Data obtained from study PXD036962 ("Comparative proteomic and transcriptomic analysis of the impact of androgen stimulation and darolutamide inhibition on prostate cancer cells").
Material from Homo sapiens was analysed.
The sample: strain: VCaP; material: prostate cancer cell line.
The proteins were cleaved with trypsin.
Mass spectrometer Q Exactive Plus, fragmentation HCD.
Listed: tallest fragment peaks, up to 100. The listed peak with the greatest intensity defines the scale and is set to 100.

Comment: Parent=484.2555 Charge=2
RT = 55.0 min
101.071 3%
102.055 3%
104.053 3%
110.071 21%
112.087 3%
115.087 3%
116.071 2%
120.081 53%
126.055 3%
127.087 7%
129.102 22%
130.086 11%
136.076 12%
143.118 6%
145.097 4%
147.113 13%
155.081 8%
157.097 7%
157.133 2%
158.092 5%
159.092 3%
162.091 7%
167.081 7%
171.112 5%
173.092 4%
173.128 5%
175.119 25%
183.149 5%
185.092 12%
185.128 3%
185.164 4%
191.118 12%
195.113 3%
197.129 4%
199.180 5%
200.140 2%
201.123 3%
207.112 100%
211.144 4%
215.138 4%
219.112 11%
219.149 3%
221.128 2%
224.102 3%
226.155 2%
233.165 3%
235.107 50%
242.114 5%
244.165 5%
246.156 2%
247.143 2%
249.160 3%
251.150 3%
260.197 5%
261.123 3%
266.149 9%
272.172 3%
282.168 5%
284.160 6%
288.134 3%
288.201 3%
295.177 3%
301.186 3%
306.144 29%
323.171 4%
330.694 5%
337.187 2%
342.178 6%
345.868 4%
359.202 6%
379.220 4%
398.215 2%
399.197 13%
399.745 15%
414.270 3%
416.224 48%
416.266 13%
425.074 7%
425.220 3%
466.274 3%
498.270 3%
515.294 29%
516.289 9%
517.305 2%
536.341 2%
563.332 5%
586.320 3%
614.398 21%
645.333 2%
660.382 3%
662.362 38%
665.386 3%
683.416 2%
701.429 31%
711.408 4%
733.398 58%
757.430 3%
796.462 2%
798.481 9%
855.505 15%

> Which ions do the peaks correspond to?
175.119 [y1]; 359.202 [y3]; 416.224 [y4]; 515.294 [y5]; 662.362 [y6]; 733.398 [y7]; 235.107 [b2]; 306.144 [b3]; 158.092 [y1-NH3]; 342.178 [y3-NH3]; 398.215 [y4-H2O]; 399.197 [y4-NH3]; 498.270 [y5-NH3]; 645.333 [y6-NH3]; 323.171 [y6-NH3++]; 288.134 [b3-H2O]; 207.112 [a2]; 127.087 [GP-CO internal]; 129.102 [VG-CO internal]; 155.081 [GP internal]; 157.097 [VG internal]; 167.081 [PS-H2O internal]; 185.092 [PS internal]; 191.118 [FA-CO internal]; 219.112 [FA internal]; 219.149 [FV-CO internal]; 224.102 [GPS-H2O internal]; 242.114 [GPS internal]; 247.143 [FV internal]; 112.087 [imm R-NH3]; 120.081 [imm F]

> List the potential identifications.
SFAFVGPSR
Confidence in the match: 0.99
Next best: none close

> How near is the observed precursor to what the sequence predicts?
Using the theoretical m/z of 484.2534, one obtains an error of +4.3 ppm.